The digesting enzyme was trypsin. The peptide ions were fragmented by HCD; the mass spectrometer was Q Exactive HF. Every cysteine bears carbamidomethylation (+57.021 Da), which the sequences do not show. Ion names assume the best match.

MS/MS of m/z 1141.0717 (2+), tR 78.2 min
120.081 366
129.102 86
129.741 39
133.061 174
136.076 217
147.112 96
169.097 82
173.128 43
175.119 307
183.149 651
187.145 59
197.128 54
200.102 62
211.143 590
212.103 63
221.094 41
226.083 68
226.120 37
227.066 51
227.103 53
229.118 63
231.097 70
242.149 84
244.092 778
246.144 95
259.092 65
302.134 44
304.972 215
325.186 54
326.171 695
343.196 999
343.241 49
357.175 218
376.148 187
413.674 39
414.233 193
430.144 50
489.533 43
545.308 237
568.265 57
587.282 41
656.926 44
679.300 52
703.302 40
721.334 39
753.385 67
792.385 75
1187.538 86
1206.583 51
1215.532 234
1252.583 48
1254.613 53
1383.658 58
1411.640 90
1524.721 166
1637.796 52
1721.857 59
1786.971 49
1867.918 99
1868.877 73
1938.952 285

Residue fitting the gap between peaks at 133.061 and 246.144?
The peaks are 113.083 apart, matching leucine or isoleucine (L/I) with residue mass 113.084.

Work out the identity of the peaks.
y1 +N = 133.061, y2 +L = 246.144, y3 +P = 343.196, y4 +A = 414.233, b2 +DQ = 244.092, b3 +L = 357.175, b10 = 1215.532, b12 +PV = 1411.640, b13 +L = 1524.721, b14 +L = 1637.796, b16 +TE = 1867.918, b17 +A = 1938.952, y2-NH3 = 229.118, y3-H2O = 325.186, y3-NH3 = 326.171, b2-H2O = 226.083, b2-NH3 = 227.066, b5-H2O = 568.265, b15-NH3 = 1721.857, a12 = 1383.658, AP internal = 169.097, PL-CO internal = 183.149, PV internal = 197.128, PL internal = 211.143, TE internal = 231.097, QL internal = 242.149, EE internal = 259.092, TEA internal = 302.134, immonium F = 120.081

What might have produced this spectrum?
DQLQTFSEEHPVLLTEAPLN (firm)

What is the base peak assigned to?
m/z 343.196 is identified as y3, representing the last 3 residues (PLN), charge 1+.

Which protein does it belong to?
Beta-centractin (Actr1b, Q8R5C5), residues 97 to 116 (not unique: other genes encoding it, 1).

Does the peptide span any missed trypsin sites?
None present.